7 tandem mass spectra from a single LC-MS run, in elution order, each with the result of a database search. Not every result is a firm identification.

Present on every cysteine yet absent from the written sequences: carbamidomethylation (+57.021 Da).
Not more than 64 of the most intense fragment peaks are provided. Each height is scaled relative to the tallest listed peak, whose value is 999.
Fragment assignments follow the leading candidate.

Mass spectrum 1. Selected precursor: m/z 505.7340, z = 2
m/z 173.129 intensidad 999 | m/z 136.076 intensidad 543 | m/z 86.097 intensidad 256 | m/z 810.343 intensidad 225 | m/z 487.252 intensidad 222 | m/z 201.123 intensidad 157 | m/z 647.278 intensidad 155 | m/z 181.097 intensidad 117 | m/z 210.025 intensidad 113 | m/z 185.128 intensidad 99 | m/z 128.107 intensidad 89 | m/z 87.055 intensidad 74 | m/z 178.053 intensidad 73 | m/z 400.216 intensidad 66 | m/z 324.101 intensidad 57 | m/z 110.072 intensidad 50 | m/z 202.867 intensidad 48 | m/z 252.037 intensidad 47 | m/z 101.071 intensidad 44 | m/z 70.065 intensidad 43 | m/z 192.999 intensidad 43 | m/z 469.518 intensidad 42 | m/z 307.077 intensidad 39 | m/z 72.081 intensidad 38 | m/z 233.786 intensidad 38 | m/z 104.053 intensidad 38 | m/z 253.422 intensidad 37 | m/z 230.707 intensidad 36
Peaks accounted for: 185.13 y1 +R[Label:13C(6)15N(4)]; 400.22 y3 +SQ; 487.25 y4 +S; 647.28 y5 +C; 810.34 y6 +Y; 201.12 b2 +SI; 173.13 a2; 324.10 int(YC); 86.10 Imm-L/I; 101.07 Imm-Q; 136.08 Imm-Y
ID: SIYCSSQR[Label:13C(6)15N(4)] (prob. 0.99)

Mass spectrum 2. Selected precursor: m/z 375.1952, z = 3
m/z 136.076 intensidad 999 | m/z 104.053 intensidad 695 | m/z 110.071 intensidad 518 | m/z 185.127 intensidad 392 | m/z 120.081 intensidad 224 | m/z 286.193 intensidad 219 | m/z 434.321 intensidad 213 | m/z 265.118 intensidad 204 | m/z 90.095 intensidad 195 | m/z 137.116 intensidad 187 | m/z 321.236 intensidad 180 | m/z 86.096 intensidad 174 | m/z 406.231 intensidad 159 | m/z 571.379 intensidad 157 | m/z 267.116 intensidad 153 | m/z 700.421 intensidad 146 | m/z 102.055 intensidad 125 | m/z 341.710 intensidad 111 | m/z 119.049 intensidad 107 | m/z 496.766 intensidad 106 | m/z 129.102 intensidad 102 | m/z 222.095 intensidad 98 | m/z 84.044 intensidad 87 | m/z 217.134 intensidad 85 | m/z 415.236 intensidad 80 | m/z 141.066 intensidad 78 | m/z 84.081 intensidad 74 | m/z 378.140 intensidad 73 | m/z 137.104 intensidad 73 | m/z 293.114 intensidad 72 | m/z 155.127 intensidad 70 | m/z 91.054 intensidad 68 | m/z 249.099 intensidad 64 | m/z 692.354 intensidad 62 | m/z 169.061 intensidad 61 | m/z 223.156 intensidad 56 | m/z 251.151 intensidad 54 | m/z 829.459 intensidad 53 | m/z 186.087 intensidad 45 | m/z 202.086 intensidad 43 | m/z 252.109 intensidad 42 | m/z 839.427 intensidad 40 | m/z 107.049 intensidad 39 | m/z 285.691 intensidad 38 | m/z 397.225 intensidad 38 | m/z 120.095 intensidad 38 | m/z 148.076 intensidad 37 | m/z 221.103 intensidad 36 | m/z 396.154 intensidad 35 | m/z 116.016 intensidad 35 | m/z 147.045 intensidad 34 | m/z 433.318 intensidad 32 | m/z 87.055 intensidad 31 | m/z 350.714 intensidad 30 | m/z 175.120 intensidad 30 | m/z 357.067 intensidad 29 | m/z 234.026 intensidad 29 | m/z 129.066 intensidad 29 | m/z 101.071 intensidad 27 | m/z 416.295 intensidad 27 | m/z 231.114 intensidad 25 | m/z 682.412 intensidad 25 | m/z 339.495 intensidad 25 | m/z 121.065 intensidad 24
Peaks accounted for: 185.13 y1 +R[Label:13C(6)15N(4)]; 321.24 y2 +K[Label:13C(6)15N(2)]; 434.32 y3 +L; 571.38 y4 +H; 286.19 y4 2+; 700.42 y5 +E; 350.71 y5 2+; 829.46 y6 +E; 415.24 y6 2+; 496.77 y7 2+ +Y; 682.41 y5-H2O; 341.71 y5-H2O 2+; 406.23 y6-H2O 2+; 267.12 a2; 396.15 a3; 223.16 int(HL-CO); 251.15 int(HL); 265.12 int(YE-CO); 293.11 int(YE); 84.04 Imm-E-H2O; 86.10 Imm-L/I; 102.06 Imm-E; 104.05 Imm-M; 110.07 Imm-H; 136.08 Imm-Y
ID: MYEEHLK[Label:13C(6)15N(2)]R[Label:13C(6)15N(4)] (prob. 0.99)

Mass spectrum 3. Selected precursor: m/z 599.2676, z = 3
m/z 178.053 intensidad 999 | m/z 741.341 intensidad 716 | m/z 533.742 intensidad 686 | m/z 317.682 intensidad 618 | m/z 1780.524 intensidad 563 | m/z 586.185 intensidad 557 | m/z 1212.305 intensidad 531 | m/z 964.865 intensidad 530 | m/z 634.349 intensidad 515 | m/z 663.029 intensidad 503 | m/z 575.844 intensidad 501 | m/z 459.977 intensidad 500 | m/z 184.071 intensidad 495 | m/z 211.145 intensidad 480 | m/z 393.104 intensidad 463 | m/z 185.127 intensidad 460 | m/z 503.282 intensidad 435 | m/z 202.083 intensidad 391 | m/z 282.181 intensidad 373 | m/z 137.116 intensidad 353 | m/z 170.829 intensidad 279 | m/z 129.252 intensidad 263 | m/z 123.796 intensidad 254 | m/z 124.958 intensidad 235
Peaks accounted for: 185.13 y1 +R[Label:13C(6)15N(4)]; 282.18 y2 +P; 634.35 y5 +GER[Label:13C(6)15N(4)]; 317.68 y5 2+; 533.74 y9 2+; 202.08 b3 +GGS; 184.07 b3-H2O
ID: GGSNGGSNVGMEDGER[Label:13C(6)15N(4)]PR[Label:13C(6)15N(4)] (prob. 0.60); none of these (prob. 0.40)

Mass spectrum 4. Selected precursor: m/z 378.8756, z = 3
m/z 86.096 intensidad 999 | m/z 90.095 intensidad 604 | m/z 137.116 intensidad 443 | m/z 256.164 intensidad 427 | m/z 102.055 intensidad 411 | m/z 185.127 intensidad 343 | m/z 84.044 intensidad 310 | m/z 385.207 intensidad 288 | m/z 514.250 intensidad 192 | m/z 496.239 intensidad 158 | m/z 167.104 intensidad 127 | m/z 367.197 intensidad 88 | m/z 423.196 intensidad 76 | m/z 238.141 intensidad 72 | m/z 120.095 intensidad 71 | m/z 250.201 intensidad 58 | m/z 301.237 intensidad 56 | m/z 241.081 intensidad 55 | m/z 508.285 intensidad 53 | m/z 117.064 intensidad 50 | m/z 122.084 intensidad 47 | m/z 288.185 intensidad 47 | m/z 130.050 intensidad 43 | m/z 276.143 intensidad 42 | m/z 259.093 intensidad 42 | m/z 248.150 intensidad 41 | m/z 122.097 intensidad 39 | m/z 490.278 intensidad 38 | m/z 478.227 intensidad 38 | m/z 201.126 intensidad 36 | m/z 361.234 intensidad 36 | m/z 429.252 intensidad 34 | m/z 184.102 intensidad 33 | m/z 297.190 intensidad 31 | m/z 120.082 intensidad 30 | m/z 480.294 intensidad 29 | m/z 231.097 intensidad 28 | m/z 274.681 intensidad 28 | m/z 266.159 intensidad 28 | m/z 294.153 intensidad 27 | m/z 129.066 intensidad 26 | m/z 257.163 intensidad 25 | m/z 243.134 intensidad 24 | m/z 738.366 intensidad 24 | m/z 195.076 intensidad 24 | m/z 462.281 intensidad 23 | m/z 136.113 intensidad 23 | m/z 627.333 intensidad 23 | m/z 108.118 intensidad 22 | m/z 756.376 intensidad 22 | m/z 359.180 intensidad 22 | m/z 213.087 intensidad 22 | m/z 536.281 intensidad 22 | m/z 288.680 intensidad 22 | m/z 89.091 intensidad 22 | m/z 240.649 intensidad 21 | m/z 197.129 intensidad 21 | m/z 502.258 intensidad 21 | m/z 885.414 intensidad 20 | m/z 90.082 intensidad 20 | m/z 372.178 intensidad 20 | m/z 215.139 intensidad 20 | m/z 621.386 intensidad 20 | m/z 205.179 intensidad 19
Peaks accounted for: 185.13 y1 +R[Label:13C(6)15N(4)]; 256.16 y2 +A; 385.21 y3 +E; 514.25 y4 +E; 627.33 y5 +L; 756.38 y6 +E; 885.41 y7 +E; 250.20 b2 +LK[Label:13C(6)15N(2)]; 508.29 b4 +EE; 367.20 y3-H2O; 184.10 y3-H2O 2+; 496.24 y4-H2O; 738.37 y6-H2O; 502.26 y8-H2O 2+; 361.23 b3-H2O; 490.28 b4-H2O; 480.29 a4; 215.14 int(EL-CO); 231.10 int(EE-CO); 241.08 int(EE-H2O); 243.13 int(EL); 248.15 int(K[Label:13C(6)15N(2)]E-H2O); 259.09 int(EE); 266.16 int(K[Label:13C(6)15N(2)]E); 372.18 int(EEL); 84.04 Imm-E-H2O; 86.10 Imm-L/I; 102.06 Imm-E
ID: LK[Label:13C(6)15N(2)]EELEEAR[Label:13C(6)15N(4)] (prob. 0.99)

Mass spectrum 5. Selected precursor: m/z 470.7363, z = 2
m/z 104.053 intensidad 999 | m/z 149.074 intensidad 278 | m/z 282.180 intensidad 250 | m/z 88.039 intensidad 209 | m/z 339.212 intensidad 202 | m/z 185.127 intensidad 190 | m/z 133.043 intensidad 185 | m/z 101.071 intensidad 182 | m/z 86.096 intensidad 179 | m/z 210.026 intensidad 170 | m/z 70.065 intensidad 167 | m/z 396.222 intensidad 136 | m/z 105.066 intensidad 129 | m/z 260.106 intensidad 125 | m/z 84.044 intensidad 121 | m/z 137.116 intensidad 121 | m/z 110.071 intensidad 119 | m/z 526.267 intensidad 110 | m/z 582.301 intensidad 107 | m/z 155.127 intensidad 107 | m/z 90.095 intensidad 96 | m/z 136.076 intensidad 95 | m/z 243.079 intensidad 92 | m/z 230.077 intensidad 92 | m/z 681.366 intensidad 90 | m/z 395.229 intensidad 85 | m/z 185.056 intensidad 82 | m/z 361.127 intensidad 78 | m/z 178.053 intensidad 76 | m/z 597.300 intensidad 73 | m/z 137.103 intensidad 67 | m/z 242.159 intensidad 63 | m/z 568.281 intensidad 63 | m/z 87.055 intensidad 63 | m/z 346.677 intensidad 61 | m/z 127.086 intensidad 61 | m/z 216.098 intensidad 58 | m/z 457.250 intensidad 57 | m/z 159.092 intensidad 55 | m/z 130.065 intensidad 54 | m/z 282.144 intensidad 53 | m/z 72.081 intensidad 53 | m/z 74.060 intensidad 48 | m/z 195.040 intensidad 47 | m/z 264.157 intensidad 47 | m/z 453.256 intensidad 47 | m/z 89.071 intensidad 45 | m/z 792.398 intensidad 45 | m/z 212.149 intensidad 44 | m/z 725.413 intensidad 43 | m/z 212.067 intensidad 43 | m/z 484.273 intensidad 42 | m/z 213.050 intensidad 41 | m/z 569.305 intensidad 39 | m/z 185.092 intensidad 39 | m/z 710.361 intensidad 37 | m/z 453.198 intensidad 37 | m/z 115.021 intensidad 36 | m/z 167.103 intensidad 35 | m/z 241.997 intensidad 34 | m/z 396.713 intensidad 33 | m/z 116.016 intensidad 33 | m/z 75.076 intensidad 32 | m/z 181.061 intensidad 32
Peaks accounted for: 155.13 y1 +K[Label:13C(6)15N(2)]; 242.16 y2 +S; 339.21 y3 +P; 453.26 y4 +N; 568.28 y5 +D; 681.37 y6 +L; 260.11 b2 +MQ; 137.12 y1-H2O; 792.40 y7-NH3; 243.08 b2-NH3; 70.07 Imm-P; 84.04 Imm-Q-NH3; 86.10 Imm-L/I; 87.06 Imm-N; 88.04 Imm-D; 101.07 Imm-Q; 104.05 Imm-M
ID: MQLDNPSK[Label:13C(6)15N(2)] (prob. 0.99)

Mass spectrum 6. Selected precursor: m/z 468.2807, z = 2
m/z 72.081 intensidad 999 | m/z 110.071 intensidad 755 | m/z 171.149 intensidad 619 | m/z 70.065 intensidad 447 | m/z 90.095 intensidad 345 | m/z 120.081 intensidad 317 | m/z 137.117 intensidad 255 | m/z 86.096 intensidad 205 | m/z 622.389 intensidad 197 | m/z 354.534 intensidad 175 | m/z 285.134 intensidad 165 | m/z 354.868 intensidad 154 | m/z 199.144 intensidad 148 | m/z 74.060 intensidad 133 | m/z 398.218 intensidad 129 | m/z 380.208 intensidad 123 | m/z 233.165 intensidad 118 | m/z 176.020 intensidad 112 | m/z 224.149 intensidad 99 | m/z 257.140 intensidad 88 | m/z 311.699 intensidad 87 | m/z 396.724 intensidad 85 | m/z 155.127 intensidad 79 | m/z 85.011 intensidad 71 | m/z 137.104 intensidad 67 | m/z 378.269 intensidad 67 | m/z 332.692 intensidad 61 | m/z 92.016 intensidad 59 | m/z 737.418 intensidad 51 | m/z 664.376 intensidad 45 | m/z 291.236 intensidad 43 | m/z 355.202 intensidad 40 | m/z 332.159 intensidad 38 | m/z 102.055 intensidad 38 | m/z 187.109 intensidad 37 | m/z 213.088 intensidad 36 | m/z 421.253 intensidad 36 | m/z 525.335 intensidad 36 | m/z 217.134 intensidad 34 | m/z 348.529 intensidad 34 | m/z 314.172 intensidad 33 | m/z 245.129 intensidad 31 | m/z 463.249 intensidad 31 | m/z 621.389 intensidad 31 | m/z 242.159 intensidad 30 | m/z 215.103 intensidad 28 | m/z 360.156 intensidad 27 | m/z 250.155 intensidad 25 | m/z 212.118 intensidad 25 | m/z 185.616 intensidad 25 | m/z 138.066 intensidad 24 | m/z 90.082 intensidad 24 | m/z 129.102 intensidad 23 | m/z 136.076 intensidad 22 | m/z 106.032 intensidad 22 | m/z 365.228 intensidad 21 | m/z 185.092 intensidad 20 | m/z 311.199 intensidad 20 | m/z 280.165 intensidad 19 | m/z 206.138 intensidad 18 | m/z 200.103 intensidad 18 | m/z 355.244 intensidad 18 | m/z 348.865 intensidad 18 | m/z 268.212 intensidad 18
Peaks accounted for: 155.13 y1 +K[Label:13C(6)15N(2)]; 291.24 y2 +K[Label:13C(6)15N(2)]; 378.27 y3 +S; 525.34 y4 +F; 622.39 y5 +P; 311.70 y5 2+; 737.42 y6 +D; 199.14 b2 +VV; 314.17 b3 +D; 137.12 y1-H2O; 171.15 a2; 185.09 int(DP-CO); 187.11 int(VD-CO); 206.14 int(SK[Label:13C(6)15N(2)]-H2O); 213.09 int(DP); 215.10 int(VD); 217.13 int(PF-CO); 224.15 int(SK[Label:13C(6)15N(2)]); 245.13 int(PF); 332.16 int(PFS); 360.16 int(DPF); 70.07 Imm-P; 72.08 Imm-V; 120.08 Imm-F
ID: VVDPFSK[Label:13C(6)15N(2)]K[Label:13C(6)15N(2)] (prob. 0.80); none of these (prob. 0.20)

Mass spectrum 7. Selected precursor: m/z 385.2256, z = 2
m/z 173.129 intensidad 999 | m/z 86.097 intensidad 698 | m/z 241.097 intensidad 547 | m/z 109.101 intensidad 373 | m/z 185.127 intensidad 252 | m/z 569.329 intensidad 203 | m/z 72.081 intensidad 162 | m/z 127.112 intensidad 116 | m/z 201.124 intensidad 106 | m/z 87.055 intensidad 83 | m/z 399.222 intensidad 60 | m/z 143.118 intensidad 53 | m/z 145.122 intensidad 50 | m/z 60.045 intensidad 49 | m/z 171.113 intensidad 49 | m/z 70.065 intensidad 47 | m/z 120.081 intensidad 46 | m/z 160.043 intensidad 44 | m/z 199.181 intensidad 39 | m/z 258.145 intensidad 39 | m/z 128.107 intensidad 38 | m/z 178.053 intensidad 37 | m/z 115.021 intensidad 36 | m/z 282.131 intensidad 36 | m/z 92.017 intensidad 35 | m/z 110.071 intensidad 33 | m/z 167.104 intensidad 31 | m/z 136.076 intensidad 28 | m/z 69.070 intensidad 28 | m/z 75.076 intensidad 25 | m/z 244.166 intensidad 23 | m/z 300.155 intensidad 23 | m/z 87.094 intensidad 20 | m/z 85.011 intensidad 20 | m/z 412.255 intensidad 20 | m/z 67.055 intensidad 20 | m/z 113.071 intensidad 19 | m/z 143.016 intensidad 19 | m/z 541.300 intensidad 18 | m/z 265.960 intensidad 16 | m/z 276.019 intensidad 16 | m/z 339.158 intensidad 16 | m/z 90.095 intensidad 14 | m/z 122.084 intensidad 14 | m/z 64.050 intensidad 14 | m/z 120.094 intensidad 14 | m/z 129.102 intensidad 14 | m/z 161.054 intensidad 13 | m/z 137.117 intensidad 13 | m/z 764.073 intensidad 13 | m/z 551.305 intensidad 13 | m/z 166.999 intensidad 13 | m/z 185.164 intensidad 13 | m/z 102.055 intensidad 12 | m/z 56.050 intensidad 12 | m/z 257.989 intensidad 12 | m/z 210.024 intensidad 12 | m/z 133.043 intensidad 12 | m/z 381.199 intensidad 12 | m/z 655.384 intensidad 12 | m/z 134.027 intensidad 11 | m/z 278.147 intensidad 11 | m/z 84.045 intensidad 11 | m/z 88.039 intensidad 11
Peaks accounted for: 185.13 y1 +R[Label:13C(6)15N(4)]; 300.16 y2 +D; 399.22 y3 +V; 569.33 y5 +GL; 201.12 b2 +SL; 258.15 b3 +G; 60.05 a1; 173.13 a2; 143.12 int(LG-CO); 171.11 int(LG); 72.08 Imm-V; 86.10 Imm-L/I; 88.04 Imm-D
ID: SLGLVDR[Label:13C(6)15N(4)] (prob. 0.95)

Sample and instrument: The sample was sourced from Homo sapiens. Enzymatic digestion was performed using trypsin. These spectra were measured on Q Exactive.